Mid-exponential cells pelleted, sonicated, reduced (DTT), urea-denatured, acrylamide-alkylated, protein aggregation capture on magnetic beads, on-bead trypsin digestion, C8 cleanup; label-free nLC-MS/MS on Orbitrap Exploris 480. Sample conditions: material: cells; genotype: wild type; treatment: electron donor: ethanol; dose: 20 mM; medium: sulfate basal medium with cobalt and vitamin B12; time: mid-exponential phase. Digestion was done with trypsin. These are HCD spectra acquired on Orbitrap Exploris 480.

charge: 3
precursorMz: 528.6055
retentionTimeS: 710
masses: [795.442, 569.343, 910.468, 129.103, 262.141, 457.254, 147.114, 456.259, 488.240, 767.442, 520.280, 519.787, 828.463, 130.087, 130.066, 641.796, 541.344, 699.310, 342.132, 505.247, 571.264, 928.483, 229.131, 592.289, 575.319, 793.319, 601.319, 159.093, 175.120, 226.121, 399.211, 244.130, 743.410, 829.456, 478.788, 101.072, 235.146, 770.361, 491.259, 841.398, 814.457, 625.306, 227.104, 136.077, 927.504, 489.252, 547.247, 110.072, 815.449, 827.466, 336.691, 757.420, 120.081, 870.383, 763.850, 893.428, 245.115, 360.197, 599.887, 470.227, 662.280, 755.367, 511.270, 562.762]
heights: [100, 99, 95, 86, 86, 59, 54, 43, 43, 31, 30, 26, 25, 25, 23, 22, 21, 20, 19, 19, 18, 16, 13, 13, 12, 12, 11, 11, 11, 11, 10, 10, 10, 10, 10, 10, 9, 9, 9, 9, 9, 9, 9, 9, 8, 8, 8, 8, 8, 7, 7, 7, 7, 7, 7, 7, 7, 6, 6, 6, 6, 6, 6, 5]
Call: KLFADPAAAQGDHSR
ID confidence: 90%
Could also be: none in contention
Modifications: none | Elemental formula: C68H106N22O22 | Error: +6.0 ppm | Share of listed intensity explained: 12% | Bond coverage: 9 of 14 | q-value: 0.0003 | Protein match: Acid--CoA ligase (C3Y92_14030, A0A4P6HQ68) | Measured neutral mass: 1582.795 Da | Order not fixed by the main ion series: K1-A4, G11-D12, H13-S14
Ion assignments:
175.120,y1+
399.211,y3+
571.264,y5+
699.310,y6+
770.361,y7+
841.398,y8+
505.247,y10++
562.762,y11++
575.319,b5+
336.691,b6++
743.410,b7+
814.457,b8+
101.072,imm. Q
110.072,imm. H
120.081,imm. F